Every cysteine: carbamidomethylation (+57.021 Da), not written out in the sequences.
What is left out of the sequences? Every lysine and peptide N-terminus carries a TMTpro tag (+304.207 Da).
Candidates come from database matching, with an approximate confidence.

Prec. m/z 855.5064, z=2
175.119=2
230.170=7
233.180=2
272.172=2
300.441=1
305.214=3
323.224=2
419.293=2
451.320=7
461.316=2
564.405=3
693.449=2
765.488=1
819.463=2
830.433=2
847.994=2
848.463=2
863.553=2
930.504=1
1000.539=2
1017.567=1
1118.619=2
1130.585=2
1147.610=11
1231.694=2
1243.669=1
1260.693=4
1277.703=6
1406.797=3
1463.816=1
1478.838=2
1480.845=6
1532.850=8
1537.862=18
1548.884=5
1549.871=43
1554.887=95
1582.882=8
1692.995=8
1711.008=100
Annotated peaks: y1+ +K 451.320, y2+ +L 564.405, y3+ +E 693.449, y5+ +VA 863.553, b1+ +R 461.316, b6+ 1017.567, y8-H2O+ 1231.694, b4-NH3+ 830.433, b6-NH3+ 1000.539, cleaved tag 305.214
Potential peptides:
  REQEVAELK - 0.90
Modified residues: only the fixed ones
Elemental formula: C62[13C]14H130N16[15N]4O23
Calculated mass: 1708.9969 Da
Error: +0.8 ppm
Matched intensity: 7%
Cleavages seen: 5 of 8
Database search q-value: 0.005
From protein: Myosin-10 (MYH10, P35580)
Position in protein: 1172-1180
Protein's organism: Homo sapiens
Order not shown by the fragments: E2-E4, V5-A6

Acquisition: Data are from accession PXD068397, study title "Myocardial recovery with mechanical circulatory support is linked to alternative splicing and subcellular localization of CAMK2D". Species of origin: Homo sapiens. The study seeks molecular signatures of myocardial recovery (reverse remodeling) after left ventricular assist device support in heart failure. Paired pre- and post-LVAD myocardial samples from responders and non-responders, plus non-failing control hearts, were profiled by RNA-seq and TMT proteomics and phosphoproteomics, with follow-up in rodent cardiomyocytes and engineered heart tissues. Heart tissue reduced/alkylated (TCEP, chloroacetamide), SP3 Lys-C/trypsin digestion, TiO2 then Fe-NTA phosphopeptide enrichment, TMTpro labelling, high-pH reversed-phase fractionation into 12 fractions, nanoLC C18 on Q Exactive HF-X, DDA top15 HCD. The peptides come from proteins digested with trypsin. Instrument = Q Exactive HF-X. The peak lists were processed by MaxQuant, which moves fragments of known charge to their 1+ m/z.